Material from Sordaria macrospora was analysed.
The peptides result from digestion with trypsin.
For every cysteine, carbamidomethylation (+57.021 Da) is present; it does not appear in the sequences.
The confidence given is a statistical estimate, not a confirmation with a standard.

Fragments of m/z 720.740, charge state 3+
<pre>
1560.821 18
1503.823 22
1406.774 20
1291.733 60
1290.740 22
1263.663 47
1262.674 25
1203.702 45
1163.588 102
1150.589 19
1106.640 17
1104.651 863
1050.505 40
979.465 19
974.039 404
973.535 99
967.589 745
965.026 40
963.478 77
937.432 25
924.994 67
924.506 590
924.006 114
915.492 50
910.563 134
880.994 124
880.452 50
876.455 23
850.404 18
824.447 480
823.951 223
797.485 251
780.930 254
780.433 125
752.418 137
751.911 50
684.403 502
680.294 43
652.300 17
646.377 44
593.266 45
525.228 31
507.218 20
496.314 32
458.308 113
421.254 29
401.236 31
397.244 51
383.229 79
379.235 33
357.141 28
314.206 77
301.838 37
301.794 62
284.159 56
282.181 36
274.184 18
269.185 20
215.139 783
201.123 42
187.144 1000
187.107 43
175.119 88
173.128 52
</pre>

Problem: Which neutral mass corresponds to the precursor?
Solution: Subtract 1.00728 from the m/z and multiply the result by 3: 2159.198 Da.

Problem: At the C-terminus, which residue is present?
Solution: R (arginine).

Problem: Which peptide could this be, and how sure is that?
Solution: TLVSLSGPDSVHGIIPEALVR
Posterior probability: 99%
Other possibilities: n/a

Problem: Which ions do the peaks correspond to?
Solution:
175.119 → y1
274.184 → y2
458.308 → y4
684.403 → y6
797.485 → y7
910.563 → y8
967.589 → y9
1104.651 → y10
1203.702 → y11
1290.740 → y12
751.911 → y14++
780.433 → y15++
823.951 → y16++
924.006 → y18++
973.535 → y19++
215.139 → b2
314.206 → b3
401.236 → b4
915.492 → y18-NH3++
965.026 → y19-NH3++
383.229 → b4-H2O
496.314 → b5-H2O
187.144 → a2
173.128 → internal-SL-CO
187.107 → internal-VS
201.123 → internal-SL
357.141 → internal-SGPD
421.254 → internal-HGII
593.266 → internal-PDSVHG